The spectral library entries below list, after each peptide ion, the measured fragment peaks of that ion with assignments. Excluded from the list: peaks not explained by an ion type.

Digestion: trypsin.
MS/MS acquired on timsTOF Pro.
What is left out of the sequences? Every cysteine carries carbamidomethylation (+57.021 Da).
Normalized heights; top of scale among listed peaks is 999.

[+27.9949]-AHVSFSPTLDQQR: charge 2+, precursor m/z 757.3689
m=209.104 h=71 (a2)
m=237.101 h=292 (b2)
m=308.171 h=171 (a3)
m=318.158 h=346 (b3-H2O)
m=336.166 h=999 (b3)
m=405.191 h=234 (b4-H2O)
m=423.198 h=583 (b4)
m=429.224 h=64 (y7(2+))
m=431.235 h=295 (y3)
m=542.272 h=185 (a5)
m=552.252 h=217 (b5-H2O)
m=570.266 h=92 (b5)
m=639.283 h=248 (b6-H2O)
m=639.318 h=66 (y11(2+))
m=657.296 h=342 (b6)
m=707.852 h=220 (y12(2+))
m=857.450 h=800 (y7)
m=944.476 h=631 (y8)
m=1178.587 h=272 (y10)
Estimated confidence: 85%